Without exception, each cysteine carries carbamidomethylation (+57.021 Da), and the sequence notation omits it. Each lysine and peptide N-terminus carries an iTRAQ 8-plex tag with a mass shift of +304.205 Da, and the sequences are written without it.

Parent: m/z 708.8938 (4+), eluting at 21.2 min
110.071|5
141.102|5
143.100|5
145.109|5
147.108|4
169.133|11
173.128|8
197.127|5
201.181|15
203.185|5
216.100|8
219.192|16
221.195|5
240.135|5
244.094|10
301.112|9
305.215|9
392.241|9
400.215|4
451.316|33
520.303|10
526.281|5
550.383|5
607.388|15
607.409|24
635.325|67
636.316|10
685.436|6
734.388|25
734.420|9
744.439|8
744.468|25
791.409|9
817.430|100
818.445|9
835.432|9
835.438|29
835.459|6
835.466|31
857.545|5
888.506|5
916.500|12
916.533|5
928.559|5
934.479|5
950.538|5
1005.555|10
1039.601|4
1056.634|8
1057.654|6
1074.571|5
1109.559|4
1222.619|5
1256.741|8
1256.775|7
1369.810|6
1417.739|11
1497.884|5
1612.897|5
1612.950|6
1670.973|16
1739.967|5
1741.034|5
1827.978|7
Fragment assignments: [(451.316, "y1"), (550.383, "y2"), (607.409, "y3"), (744.468, "y4"), (857.545, "y5"), (1056.634, "y7"), (1256.775, "y9"), (685.436, "y10(2+)"), (1497.884, "y11"), (1612.950, "y12"), (835.466, "y13(2+)"), (1827.978, "y15"), (392.241, "b1"), (520.303, "b3"), (635.325, "b4"), (734.388, "b5"), (835.438, "b6"), (1005.555, "b8"), (1039.601, "y7-NH3"), (817.430, "b6-H2O"), (916.500, "b7-H2O"), (1074.571, "b9-H2O"), (301.112, "int(GN[Deamidated]Q)"), (400.215, "int(TVQA)"), (110.071, "imm H")]
Candidate: SGADVTVASAGN[Deamidated]QLTVQALHGVK
Estimated probability: 60%
Other contenders: SGADVTVASAGNQLTVQALHGVK selected as M+1 20%; SGADVTVASAGNQ[Deamidated]LTVQALHGVK 15%
Measured neutral mass: 2831.546 Da

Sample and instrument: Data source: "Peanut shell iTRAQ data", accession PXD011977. The sample derives from Arachis hypogaea. The peptides result from digestion with trypsin. MS instrument: TripleTOF 5600.